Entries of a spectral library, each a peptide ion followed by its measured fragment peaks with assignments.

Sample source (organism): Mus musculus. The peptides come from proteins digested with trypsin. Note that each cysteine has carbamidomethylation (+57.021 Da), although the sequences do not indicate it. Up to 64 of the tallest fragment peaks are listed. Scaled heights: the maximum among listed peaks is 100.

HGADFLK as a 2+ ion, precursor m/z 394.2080
101.07	12	?
102.06	77	?
110.07	100	Imm-H
112.09	8	?
120.08	59	Imm-F
127.09	46	?
129.07	16	?
129.10	87	y1-H2O
130.05	27	?
130.09	64	y1-NH3
136.08	32	?
143.12	13	?
147.11	79	y1
158.09	6	?
171.11	11	?
175.12	40	?
181.06	8	?
195.09	16	b2
196.14	9	?
197.10	7	?
197.13	17	?
197.16	8	?
204.13	20	?
214.13	7	?
215.14	9	?
217.08	7	?
223.11	15	?
241.08	27	?
244.09	10	internal GAD
245.08	8	?
260.20	14	y2
266.12	7	b3
285.17	7	?
288.20	13	?
303.18	9	?
317.22	8	?
363.16	8	?
381.15	49	b4
385.21	27	?
391.16	8	internal GADF
407.26	7	y3
414.20	20	?
416.26	14	?
417.25	7	?
431.26	9	?
453.21	9	?
500.22	26	a5
510.25	7	?
511.22	8	?
513.30	36	?
528.22	61	b5
529.23	84	?
529.34	7	?
545.30	15	?
546.29	16	?
563.33	7	?
591.29	15	?
613.31	14	?
630.28	18	?
640.27	9	?
641.30	13	b6
650.35	20	y6
658.28	44	?
660.38	24	?
Probability: 0.99

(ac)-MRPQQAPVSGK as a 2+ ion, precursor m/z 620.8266
101.07	12	Imm-Q
102.06	11	?
110.07	27	?
120.08	7	?
129.10	100	y1-H2O
130.09	25	y1-NH3
136.08	36	?
147.08	14	?
147.11	49	y1
171.11	7	?
175.12	31	?
183.15	12	?
185.09	7	?
186.12	7	y2-H2O
201.12	9	?
204.13	19	y2
212.34	7	?
213.09	14	?
215.14	8	?
216.10	6	?
216.13	7	?
221.10	6	?
226.12	8	internal VSG-H2O
227.10	7	?
234.15	23	?
240.14	19	?
244.13	75	internal VSG
291.17	32	y3
294.15	9	?
298.10	6	?
300.12	7	?
310.18	22	?
327.17	8	?
330.16	8	b2
342.17	8	b5++
345.18	15	?
374.22	8	?
377.69	11	b6++
413.22	7	?
430.24	41	?
450.23	28	?
487.29	16	y5
556.32	8	?
557.25	17	?
563.32	6	?
593.30	19	?
603.33	14	?
611.82	7	precursor-H2O++
683.34	10	b5
694.35	19	?
700.40	9	?
726.38	12	a6
754.36	40	b6
794.42	8	?
795.40	39	?
814.44	13	y8
922.49	20	a8
923.48	13	?
943.44	8	?
950.49	22	b8
1037.52	15	b9
1094.55	8	b10
1103.45	6	?
1155.53	7	?
Probability: 0.99

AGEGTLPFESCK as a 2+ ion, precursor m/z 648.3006
102.06	9	Imm-E
110.07	58	?
120.08	7	Imm-F
129.07	14	b2
129.10	45	y1-H2O
130.07	13	?
130.09	17	y1-NH3
136.08	15	?
147.11	39	y1
159.09	37	?
166.06	39	?
167.08	11	?
175.12	25	?
178.13	12	?
185.09	18	?
187.07	9	?
217.08	7	?
223.16	32	?
225.10	9	?
234.12	38	?
246.18	22	?
251.15	100	?
307.14	9	y2
338.18	9	?
359.26	12	?
394.18	12	y3
398.17	8	b5-H2O
459.72	7	?
468.73	17	?
500.22	12	?
511.25	7	b6-H2O
525.27	9	?
539.28	7	?
539.78	54	?
545.34	14	?
582.31	9	?
582.81	11	?
591.31	19	?
630.32	9	?
632.35	11	?
634.36	13	?
639.34	9	?
658.31	8	?
670.29	8	y5
682.41	10	?
686.30	18	?
715.39	7	?
716.39	9	?
717.39	10	?
750.37	20	?
751.38	8	?
767.34	79	y6
780.40	8	?
781.39	22	?
799.38	19	?
880.43	15	y7
894.48	8	?
898.45	13	?
936.45	8	?
957.53	9	?
981.50	11	?
1014.56	8	?
1038.50	13	y9
1044.56	43	?
Probability: 0.99

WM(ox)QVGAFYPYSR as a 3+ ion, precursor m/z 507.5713
101.07	3	Imm-Q
102.06	3	?
110.07	6	?
119.05	5	?
120.08	62	Imm-F
129.10	15	?
130.09	4	?
136.08	100	Imm-Y
144.08	2	?
147.11	8	?
158.09	4	y1-NH3
159.09	8	Imm-W
170.06	4	?
171.11	3	?
175.12	21	y1
183.11	3	?
197.13	3	?
199.18	8	?
201.12	27	?
213.09	3	?
223.11	3	?
227.18	7	?
229.12	5	?
233.13	8	internal YP-CO
244.17	4	?
245.12	4	y2-NH3
253.10	3	?
261.12	5	internal YP
261.64	22	y4++
262.15	5	y2
276.10	3	internal M(ox)Q
283.14	4	?
294.15	4	?
334.12	4	b2
339.17	2	?
375.17	3	internal M(ox)QV
416.26	3	?
425.21	15	y3
462.17	5	b3
475.24	3	?
491.22	5	?
504.25	4	y4-H2O
505.24	6	y4-NH3
522.27	95	y4
556.28	2	?
557.28	3	?
561.25	2	b4
570.29	5	?
602.33	6	?
614.32	2	?
618.26	4	b5
625.31	6	b6-CH4SO
644.29	2	?
661.31	3	a6
672.28	4	b6-NH3
685.33	17	y5
689.30	8	b6
722.37	8	?
745.46	5	?
772.38	4	b7-CH4SO
786.36	8	?
832.40	4	y6
836.38	5	b7
901.54	3	?
Probability: 0.99